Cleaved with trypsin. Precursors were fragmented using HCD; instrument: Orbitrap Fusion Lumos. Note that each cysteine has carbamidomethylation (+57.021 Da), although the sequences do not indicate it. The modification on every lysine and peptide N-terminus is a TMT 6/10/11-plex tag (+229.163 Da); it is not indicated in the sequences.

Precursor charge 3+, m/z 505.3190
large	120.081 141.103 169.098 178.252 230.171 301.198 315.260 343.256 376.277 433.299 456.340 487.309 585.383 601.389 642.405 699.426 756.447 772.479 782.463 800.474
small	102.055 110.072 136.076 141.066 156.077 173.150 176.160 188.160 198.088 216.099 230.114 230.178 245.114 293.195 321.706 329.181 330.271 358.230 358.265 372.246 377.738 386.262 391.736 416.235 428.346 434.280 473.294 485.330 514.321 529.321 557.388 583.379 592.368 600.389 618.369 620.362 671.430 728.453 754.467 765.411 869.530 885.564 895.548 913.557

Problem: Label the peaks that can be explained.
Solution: 376.277 (y_1 +K); 433.299 (y_2 +G); 601.389 (y_4 +PA); 301.198 (y_4++); 343.256 (b_1 +I); 456.340 (b_2 +L); 585.383 (b_3 +E); 642.405 (b_4 +G); 699.426 (b_5 +G); 800.474 (b_6 +T); 913.557 (b_7 +L); 358.265 (y_1-H2O); 487.309 (y_3-NH3); 583.379 (y_4-H2O); 782.463 (b_6-H2O); 895.548 (b_7-H2O); 315.260 (a_1); 428.346 (a_2); 557.388 (a_3); 671.430 (a_5); 772.479 (a_6); 885.564 (a_7); 141.103 (internal PA-CO); 169.098 (internal PA); 198.088 (internal GGT-H2O); 216.099 (internal GGT); 329.181 (internal GGTL); 102.055 (immonium E); 230.171 (tag ion)

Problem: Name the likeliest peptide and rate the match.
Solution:
* ILEGGTLPAGK | 99%

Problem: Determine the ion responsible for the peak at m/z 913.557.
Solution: m/z 913.557 is identified as b_7, representing the first 7 residues (ILEGGTL), charge 1+.

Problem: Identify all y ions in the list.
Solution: y1, y2 and y4.

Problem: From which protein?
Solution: CheC domain protein (Dhaf_2263, B8FST3), residues 119 to 129.